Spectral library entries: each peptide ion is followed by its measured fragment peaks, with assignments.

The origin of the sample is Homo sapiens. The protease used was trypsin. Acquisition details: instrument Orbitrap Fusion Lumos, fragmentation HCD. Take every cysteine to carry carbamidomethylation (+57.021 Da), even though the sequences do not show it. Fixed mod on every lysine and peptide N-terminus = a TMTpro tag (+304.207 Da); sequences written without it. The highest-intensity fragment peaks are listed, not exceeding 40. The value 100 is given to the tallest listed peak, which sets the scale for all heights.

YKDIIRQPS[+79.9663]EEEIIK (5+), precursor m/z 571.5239
230.170 [8]; 282.706 [5] [y2^2+]; 305.215 [8] [tag ion]; 317.188 [12]
331.185 [6]; 363.746 [7]; 388.288 [5]; 450.317 [6]
451.320 [100] [y1]; 495.289 [5]; 508.307 [15] [b3^2+]; 564.310 [4]
564.404 [39] [y2]; 564.675 [10]; 564.849 [4] [b4^2+]; 598.357 [6]
607.689 [20]; 614.383 [4]; 641.372 [14]; 650.703 [29]
674.030 [5]; 683.362 [6] [b11^3+]; 684.386 [31]; 693.384 [5]
693.717 [60]; 699.721 [7]; 717.044 [6]; 722.081 [10]
726.376 [16] [b12^3+]; 728.426 [4]; 731.412 [5]; 754.958 [4] [b7-NH3^2+]
763.471 [5] [b7^2+]; 897.992 [4]; 948.013 [5]; 949.016 [6]
960.004 [5]; 961.509 [7]; 1026.074 [5]; 1040.072 [10] [b12-H3PO4^2+]
Conf.: 99%

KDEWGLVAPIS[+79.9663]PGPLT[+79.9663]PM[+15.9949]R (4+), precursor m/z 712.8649
110.071 [12]; 120.081 [18]; 136.076 [12]; 139.087 [8]
167.082 [14]; 175.119 [13] [y1]; 183.149 [19] [internal-PI-CO]; 211.144 [9] [internal-PI]
224.103 [14]; 230.170 [14]; 280.166 [15]; 305.215 [28] [tag ion]
323.225 [11]; 349.223 [8]; 355.209 [25] [y3-CH4SO]; 356.694 [9] [y6-H3PO4^2+]
388.288 [19]; 405.683 [9] [y6^2+]; 418.298 [9]; 419.207 [25] [y3]
426.776 [16] [b2^2+]; 438.246 [9]; 451.320 [45]; 491.297 [15] [b3^2+]
548.318 [11]; 552.369 [10]; 565.367 [14]; 584.337 [14] [b4^2+]
612.847 [97] [b5^2+]; 648.383 [16]; 655.392 [45]; 669.390 [100] [b6^2+]
680.358 [36]; 705.404 [17]; 718.924 [48] [b7^2+]; 754.442 [26] [b8^2+]
769.401 [8] [y7-H3PO4]; 939.965 [10]; 941.472 [12]; 1081.614 [12]
Conf.: 99%

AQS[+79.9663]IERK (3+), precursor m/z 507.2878
110.071 [17]; 175.119 [16]; 230.170 [22]; 272.172 [13]
304.214 [15] [y2^2+]; 305.214 [55] [tag ion]; 321.201 [19]; 329.714 [26]
376.252 [27] [b1]; 388.288 [28]; 451.320 [38] [y1]; 474.629 [100] [parent-H3PO4^3+]
480.632 [15]; 495.289 [79]; 504.310 [14] [b2]; 573.332 [21] [b3-H3PO4]
590.395 [13] [y2-NH3]; 622.359 [11]; 625.368 [13]; 630.872 [47]
631.371 [66]; 632.876 [59]; 633.881 [62]; 641.882 [11]
719.437 [13] [y3-NH3]; 828.434 [11]; 832.443 [11]; 834.453 [14]
1082.574 [14]; 1088.593 [11]; 1094.611 [14]; 1099.600 [54]
1101.597 [58]; 1103.600 [22]; 1105.620 [38]; 1107.617 [60]
1109.625 [37]; 1111.637 [63]; 1113.634 [73]; 1135.613 [13]
Conf.: 99%

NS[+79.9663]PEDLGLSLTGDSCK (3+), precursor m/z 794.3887
173.128 [21] [internal-LS-CO]; 201.123 [24] [internal-LS]; 215.139 [10] [internal-LT]; 230.170 [18]
233.180 [16]; 240.134 [14]; 270.109 [10]; 274.104 [13] [internal-TGD]
279.172 [22]; 293.170 [11]; 302.171 [11] [internal-SLT]; 305.215 [37] [tag ion]
306.179 [9] [y2^2+]; 323.225 [10]; 357.691 [15]; 367.161 [11]
388.288 [21]; 406.199 [19]; 415.204 [62]; 419.258 [29] [b1]
451.320 [100] [y1]; 488.279 [87] [b2-H3PO4]; 548.373 [12]; 611.351 [41] [y2]
614.871 [22]; 698.383 [48] [y3]; 714.374 [10] [b4-H3PO4]; 812.351 [19] [b4]
813.409 [21] [y4]; 829.401 [40] [b5-H3PO4]; 870.431 [57] [y5]; 927.378 [91] [b5]
942.485 [11] [b6-H3PO4]; 971.478 [37] [y6]; 999.506 [28] [b7-H3PO4]; 1040.461 [19] [b6]
1097.483 [42] [b7]; 1171.594 [10] [y8]; 1181.612 [10]; 1280.591 [15]
Conf.: 99%

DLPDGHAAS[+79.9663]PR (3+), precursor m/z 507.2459
110.071 [68] [immonium H]; 116.089 [10]; 118.105 [14]; 167.093 [15] [internal-GH-CO]
175.119 [42] [y1]; 195.088 [16] [internal-GH]; 198.071 [21]; 224.103 [12]
255.145 [13] [y2-NH3]; 272.172 [100] [y2]; 305.215 [14] [tag ion]; 329.193 [31]
329.217 [16]; 412.231 [25] [y4-H3PO4]; 420.242 [75] [b1]; 451.320 [14]
456.249 [10]; 456.751 [21]; 458.781 [69]; 467.786 [13]
470.748 [9]; 483.268 [47] [y5-H3PO4]; 533.326 [51] [b2]; 535.836 [11]
548.373 [12]; 584.362 [10]; 588.368 [17]; 611.911 [10]
677.348 [11] [y7-H3PO4]; 678.351 [11]; 745.406 [22] [b4]; 755.418 [20]
756.416 [29]; 759.428 [11]; 793.378 [10]; 802.427 [32] [b5]
803.430 [35]; 889.427 [10] [y9-H3PO4]; 890.430 [16]; 1062.675 [11]
Conf.: 99%